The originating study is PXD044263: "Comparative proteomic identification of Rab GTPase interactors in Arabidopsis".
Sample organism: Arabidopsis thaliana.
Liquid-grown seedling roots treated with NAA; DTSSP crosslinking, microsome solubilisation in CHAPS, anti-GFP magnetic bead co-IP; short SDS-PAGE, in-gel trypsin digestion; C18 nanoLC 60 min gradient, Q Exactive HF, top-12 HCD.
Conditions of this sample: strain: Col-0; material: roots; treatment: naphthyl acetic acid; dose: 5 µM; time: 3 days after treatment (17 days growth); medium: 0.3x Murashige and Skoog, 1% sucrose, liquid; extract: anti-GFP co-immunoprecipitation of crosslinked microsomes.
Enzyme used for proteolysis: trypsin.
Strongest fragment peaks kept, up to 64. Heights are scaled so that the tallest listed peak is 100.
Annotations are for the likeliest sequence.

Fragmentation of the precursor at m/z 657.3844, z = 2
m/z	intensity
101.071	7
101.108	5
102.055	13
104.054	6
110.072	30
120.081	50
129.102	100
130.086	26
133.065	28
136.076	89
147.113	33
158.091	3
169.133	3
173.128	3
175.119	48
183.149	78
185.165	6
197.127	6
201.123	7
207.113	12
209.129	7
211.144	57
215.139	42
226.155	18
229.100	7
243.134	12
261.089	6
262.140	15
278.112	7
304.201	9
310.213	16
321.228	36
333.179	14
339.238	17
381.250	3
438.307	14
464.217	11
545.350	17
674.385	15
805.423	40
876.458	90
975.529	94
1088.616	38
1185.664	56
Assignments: 175.119 = y1 | 674.385 = y6 | 805.423 = y7 | 876.458 = y8 | 975.529 = y9 | 1088.616 = y10 | 1185.664 = y11 | 226.155 = b2 | 339.238 = b3 | 438.307 = b4 | 158.091 = y1-NH3 | 209.129 = b2-NH3 | 321.228 = b3-H2O | 101.108 = a1 | 183.149 = internal PI-CO | 211.144 = internal PI | 261.089 = internal ME | 310.213 = internal PIV | 381.250 = internal PIVA | 102.055 = Imm-E | 104.054 = Imm-M
Potential peptides:
  KPIVAMEVLASR [99%]
PTMs: none; Formula: C58H104N16O16S; Monoisotopic mass: 1312.7537 Da; Mass error: +0.4 ppm; Backbone bonds with an ion: 7 of 11; Neutral mass: 1312.754 Da; Order taken from the database: E7-S11